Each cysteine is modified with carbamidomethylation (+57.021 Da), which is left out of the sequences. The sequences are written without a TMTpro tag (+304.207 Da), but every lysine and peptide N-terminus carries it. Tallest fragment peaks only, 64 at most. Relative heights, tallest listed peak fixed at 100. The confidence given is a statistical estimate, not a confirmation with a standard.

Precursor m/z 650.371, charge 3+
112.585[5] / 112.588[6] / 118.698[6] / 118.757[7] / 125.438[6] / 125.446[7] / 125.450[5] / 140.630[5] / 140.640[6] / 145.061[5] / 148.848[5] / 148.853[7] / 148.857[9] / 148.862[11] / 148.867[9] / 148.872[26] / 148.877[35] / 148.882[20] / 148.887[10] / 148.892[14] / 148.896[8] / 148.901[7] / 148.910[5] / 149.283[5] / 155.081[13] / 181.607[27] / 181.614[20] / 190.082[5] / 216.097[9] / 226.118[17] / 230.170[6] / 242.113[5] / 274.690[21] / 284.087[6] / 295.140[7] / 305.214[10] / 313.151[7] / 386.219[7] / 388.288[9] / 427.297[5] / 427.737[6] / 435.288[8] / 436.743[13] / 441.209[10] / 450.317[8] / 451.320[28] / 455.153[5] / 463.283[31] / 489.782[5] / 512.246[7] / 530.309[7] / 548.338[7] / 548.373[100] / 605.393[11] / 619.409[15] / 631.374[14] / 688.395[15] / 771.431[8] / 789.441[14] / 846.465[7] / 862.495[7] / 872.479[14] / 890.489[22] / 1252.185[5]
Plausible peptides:
1. GTPAGTTPGASQAPK	99%
Chemical formula: C72[13C]14H143N19[15N]4O27
Matched intensity: 47%
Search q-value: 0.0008
From protein: Mitotic interactor and substrate of PLK1 (MISP, Q8IVT2)
Species: Homo sapiens
Neutral mass: 1948.091 Da
Residues whose order the peaks leave open: G1-T2, P3-A4, P8-Q12
Peak annotations: 451.320 is y(1), 548.373 is y(2), 274.690 is y(2)^2+, 619.409 is y(3), 530.309 is y(8)^2+, 463.283 is b(2), 631.374 is b(4), 688.395 is b(5), 789.441 is b(6), 890.489 is b(7), 771.431 is b(6)-H2O, 872.479 is b(7)-H2O, 435.288 is a(2), 862.495 is a(7), 216.097 is int. GAS, 226.118 is int. PAG, 313.151 is int. PGAS, 441.209 is int. PGASQ, 512.246 is int. PGASQA, 305.214 is intact tag

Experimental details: Sample species: Homo sapiens. The study asks why Merkel cell carcinoma cells are sensitive to PRMT5 inhibition. Cells were treated with a PRMT5 inhibitor for 4, 8 or 12 days and profiled by multiplexed TMT proteomics, alongside CRISPR screening and transcriptome analysis of detained intron splicing. Recorded for this sample: material: Merkel cell carcinoma cells. The protease used was trypsin. Instrument: Orbitrap Eclipse (fragmentation by HCD).